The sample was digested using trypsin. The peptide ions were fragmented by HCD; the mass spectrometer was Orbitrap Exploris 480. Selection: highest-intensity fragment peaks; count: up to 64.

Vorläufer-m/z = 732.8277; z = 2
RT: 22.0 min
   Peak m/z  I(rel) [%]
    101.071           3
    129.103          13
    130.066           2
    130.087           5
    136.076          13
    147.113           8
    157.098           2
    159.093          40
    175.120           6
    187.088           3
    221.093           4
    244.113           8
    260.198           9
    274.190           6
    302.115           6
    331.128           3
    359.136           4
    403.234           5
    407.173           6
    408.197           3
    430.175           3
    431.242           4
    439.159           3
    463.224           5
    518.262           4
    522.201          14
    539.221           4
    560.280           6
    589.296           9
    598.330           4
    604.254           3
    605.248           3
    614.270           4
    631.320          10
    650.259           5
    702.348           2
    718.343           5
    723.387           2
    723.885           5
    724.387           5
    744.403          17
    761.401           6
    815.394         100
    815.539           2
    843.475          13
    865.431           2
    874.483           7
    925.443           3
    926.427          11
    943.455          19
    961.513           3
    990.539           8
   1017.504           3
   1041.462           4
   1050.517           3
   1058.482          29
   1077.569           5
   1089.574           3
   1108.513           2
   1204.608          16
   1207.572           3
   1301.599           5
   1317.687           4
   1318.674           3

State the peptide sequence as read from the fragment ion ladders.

The precursor has m/z 732.8277 and charge 2+, which gives a neutral mass of 1463.641 Da.

Reading from the C-terminal end, the y series starts at water plus a proton (19.018):
y1 175.120: +156.102 = R
y2 274.190: +99.070 = V
y3 403.234: +129.044 = E
y4 518.262: +115.028 = D
y5 589.296: +71.034 = A
y6 718.343: +129.047 = E
y7 815.394: +97.051 = P
y8 943.455: +128.061 = Q
y9 1058.482: +115.027 = D
y11 1301.599: +243.117 = a gap that could be D + K, or G + W, or R + S
From the final y ion to the full peptide (MH+): 163.05 = Y

b ions: N-terminus first, starting mass one proton (1.007):
b2 221.093: +220.086 = a gap that could be G + Y
b3 407.173: +186.080 = W
b4 522.201: +115.028 = D
b5 650.259: +128.058 = Q

The complement of y 1301.599 lies 57.04 from b 221.093: G

The matched peptide is YGWDQPEADEVR, calculated mass 1463.632 Da.

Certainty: 99%
Ions assigned:
101.071: Q immonium
136.076: Y immonium
159.093: W immonium
175.120: y1
221.093: b2
274.190: y2
302.115: WD internal
359.136: GWD internal
403.234: y3
407.173: b3
408.197: y7^2+
430.175: WDQ internal
463.224: y8-H2O^2+
518.262: y4
522.201: b4
589.296: y5
614.270: y10-NH3^2+
650.259: b5
718.343: y6
815.394: y7
925.443: y8-H2O
926.427: y8-NH3
943.455: y8
1041.462: y9-NH3
1058.482: y9
1301.599: y11
Another precursor seems to contribute: RQELAYLSQDLK/2 at m/z 732.40, with y1 147.113, y2 260.198, b6 761.401, b7 874.483, b8 961.513, b9 1089.574, b10 1204.608, b11 1317.687